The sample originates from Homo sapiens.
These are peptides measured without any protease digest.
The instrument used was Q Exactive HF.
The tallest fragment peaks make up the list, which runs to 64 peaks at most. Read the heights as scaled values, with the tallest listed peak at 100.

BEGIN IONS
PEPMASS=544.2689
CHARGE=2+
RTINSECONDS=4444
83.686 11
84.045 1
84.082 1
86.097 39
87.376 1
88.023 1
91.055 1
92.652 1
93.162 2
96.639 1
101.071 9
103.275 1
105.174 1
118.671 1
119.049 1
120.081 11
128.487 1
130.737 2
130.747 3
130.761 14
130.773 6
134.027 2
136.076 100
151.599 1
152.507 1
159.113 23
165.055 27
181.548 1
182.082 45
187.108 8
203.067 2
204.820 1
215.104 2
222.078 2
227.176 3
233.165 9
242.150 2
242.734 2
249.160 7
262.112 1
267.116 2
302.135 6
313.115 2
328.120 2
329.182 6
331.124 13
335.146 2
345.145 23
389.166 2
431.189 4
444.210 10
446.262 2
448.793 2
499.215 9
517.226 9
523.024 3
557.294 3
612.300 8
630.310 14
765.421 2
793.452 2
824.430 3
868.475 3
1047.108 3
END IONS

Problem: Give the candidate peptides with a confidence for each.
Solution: SVDSQILYY, probability 99%

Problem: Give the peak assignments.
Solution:
136.076 → immonium Y
182.082 → y1
86.097 → immonium L/I
345.145 → y2
159.113 → a2
630.310 → b6
331.124 → internal-DSQ
444.210 → internal-DSQI
101.071 → immonium Q
499.215 → b5-H2O
517.226 → b5
187.108 → b2
612.300 → b6-H2O
329.182 → internal-SQI
302.135 → b3
227.176 → internal-IL
242.150 → internal-QI
203.067 → internal-DS
389.166 → b4
313.115 → internal-DSQ-H2O
215.104 → internal-VD
84.045 → immonium Q-NH3

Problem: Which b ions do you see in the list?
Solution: b2, b3, b4, b5 and b6.

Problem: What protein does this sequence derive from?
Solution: GPI-anchor transamidase component PIGS (PIGS, Q96S52), residues 269 to 277.

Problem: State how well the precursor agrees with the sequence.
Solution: The computed m/z is 544.2689; the error is therefore -0.1 ppm.